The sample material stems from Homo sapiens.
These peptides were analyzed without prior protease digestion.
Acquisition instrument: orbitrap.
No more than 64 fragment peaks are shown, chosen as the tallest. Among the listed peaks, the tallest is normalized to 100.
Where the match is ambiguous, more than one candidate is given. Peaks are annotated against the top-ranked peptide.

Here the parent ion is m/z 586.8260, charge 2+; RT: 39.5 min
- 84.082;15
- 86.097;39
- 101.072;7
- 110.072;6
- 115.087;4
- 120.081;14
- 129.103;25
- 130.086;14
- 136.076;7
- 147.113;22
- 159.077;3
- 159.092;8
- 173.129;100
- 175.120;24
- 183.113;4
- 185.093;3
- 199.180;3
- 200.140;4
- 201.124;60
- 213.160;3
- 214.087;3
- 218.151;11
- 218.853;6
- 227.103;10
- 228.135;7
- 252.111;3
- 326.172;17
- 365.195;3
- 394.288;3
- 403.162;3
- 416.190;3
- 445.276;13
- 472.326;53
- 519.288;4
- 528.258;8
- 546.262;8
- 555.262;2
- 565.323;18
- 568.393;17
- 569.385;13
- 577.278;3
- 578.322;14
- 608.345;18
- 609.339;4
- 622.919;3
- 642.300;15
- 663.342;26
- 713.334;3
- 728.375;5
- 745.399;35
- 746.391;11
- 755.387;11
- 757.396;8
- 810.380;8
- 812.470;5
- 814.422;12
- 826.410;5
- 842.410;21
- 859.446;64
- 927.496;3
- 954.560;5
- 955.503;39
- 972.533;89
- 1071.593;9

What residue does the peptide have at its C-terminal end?
K, that is, lysine.

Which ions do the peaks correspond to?
84.082 (imm K-NH3); 86.097 (imm L/I); 110.072 (imm H); 129.103 (y1-H2O); 130.086 (y1-NH3); 136.076 (imm Y); 147.113 (y1); 173.129 (a2); 183.113 (b2-H2O); 200.140 (y2-H2O); 201.124 (b2); 213.160 (VI internal); 218.151 (y2); 228.135 (IN internal); 252.111 (NH internal); 365.195 (INH internal); 445.276 (y4); 528.258 (INHY internal); 578.322 (precursor-NH3 2+); 608.345 (y5); 728.375 (b6); 745.399 (y6); 814.422 (a7); 842.410 (b7); 859.446 (y7); 955.503 (b8); 972.533 (y8); 1071.593 (y9)

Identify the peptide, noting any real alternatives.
{"TVINHYNLAK": 0.99}